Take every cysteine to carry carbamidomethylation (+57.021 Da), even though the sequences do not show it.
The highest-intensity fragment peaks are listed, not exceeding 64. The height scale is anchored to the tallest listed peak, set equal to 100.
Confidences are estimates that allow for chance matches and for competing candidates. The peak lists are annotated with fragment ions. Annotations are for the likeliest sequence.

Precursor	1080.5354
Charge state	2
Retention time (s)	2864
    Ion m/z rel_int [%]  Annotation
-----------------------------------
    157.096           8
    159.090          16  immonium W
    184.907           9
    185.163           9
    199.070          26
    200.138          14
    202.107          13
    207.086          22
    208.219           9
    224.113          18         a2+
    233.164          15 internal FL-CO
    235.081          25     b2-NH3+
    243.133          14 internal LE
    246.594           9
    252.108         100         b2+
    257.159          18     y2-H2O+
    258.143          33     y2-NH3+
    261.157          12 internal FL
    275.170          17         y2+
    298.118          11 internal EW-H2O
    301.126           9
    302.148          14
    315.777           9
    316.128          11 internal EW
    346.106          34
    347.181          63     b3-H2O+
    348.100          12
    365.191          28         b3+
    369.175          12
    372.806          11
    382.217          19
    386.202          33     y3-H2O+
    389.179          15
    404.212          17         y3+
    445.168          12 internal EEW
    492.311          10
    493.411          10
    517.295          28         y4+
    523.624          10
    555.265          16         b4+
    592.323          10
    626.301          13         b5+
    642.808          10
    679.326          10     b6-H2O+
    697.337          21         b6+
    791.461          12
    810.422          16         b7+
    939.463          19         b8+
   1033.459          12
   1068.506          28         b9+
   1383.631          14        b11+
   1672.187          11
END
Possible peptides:
* HNLW[Trp->Kynurenin]AALEEWEFLLEQK (90%)
Modified residues: oxidation to kynurenine on W4; Monoisotopic mass: 2159.0688 Da; Mass error: -5.8 ppm; Share of listed intensity explained: 64%; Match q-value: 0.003; Taxon: Flavobacterium johnsoniae; Order taken from the database: H1-N2, W10-E11, F12-L13, Q16-K17

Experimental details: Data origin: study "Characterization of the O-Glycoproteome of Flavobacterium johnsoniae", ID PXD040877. organism=Flavobacterium johnsoniae UW101. The sample: strain: UW101; material: soluble fraction; extract: SDS-PAGE gel bands, trypsin digest. Proteins were cut into peptides with trypsin. Instrument of acquisition: Orbitrap Fusion Lumos.